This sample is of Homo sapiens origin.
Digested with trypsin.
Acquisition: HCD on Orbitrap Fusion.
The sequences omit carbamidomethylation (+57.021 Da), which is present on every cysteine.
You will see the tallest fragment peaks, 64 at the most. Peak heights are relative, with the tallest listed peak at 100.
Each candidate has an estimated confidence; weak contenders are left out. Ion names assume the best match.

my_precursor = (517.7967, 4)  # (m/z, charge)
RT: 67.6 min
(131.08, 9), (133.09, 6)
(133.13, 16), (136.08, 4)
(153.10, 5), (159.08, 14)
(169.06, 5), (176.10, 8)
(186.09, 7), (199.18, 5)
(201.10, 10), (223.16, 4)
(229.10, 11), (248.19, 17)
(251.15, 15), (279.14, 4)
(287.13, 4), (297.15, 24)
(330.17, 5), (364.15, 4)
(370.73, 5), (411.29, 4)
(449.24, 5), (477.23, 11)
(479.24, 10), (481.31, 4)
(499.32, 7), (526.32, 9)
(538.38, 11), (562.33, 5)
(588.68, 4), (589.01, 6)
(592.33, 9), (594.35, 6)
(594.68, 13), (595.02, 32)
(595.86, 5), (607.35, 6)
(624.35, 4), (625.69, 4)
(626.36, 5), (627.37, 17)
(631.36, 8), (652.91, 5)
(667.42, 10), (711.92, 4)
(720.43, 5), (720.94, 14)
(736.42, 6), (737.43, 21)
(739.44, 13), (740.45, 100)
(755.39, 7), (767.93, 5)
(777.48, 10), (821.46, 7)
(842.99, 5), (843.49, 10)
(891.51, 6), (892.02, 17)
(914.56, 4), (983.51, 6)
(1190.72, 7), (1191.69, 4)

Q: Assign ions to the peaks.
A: a2 at 131.08, y1-18 at 133.13, imm(Y) at 136.08, b2 at 159.08, y2 at 248.19, b3 at 287.13, int. PMIH at 479.24, y5 at 538.38, y14^3 at 562.33, int. PMIHI at 592.33, y15^3 at 594.68, y10^2 at 595.86, y6 at 667.42, y12-18^2 at 711.92, y12^2 at 720.94, int. PMIHIY at 755.39, y13^2 at 777.48, y14^2 at 842.99, y14^2 13C at 843.49, y15^2 at 891.51, y8 at 914.56, y10 at 1190.72

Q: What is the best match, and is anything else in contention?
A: TGQPMIHIYLDK[Label:2H(4)]ETGK[Label:2H(4)]PK[Label:2H(4)] (99%)

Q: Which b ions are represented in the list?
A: b2 and b3.

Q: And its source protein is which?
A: RNA-binding protein EWS (EWSR1, Q01844), residues 393 to 410.

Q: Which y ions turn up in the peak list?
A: y2, y5, y6, y8, y10, y12, y13, y14 and y15.

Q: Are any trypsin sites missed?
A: None were missed.